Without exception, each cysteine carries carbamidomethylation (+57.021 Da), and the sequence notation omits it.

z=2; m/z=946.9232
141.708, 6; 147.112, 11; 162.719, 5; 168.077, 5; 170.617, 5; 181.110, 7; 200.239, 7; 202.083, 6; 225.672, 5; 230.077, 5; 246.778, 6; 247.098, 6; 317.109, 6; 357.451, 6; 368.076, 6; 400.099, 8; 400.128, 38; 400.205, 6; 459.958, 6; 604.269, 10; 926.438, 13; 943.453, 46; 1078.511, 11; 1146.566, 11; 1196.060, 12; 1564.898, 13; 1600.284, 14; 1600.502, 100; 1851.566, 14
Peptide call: SNDNYELNPNKNNNDK
Confidence: fairly high
Calculated mass: 1891.8296 Da
Precursor error: +1.2 ppm
Bonds covered: 5 of 15
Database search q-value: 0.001
Protein match: Neuroendocrine protein 7B2 (A0A3Q0KHK1)
Species: Schistosoma mansoni
Order not shown by the fragments: S1-N2, N4-N8, P9-K11, N12-D15
Marked peaks: 943.453 -> y8+, 926.438 -> y8-NH3+, 147.112 -> y1+, 604.269 -> y5+, 202.083 -> b2+, 317.109 -> b3+

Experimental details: The sample was obtained from Schistosoma mansoni. Sample details: material: esophageal fragment; time: adult, 45 days after mouse infection. The digesting enzyme was trypsin.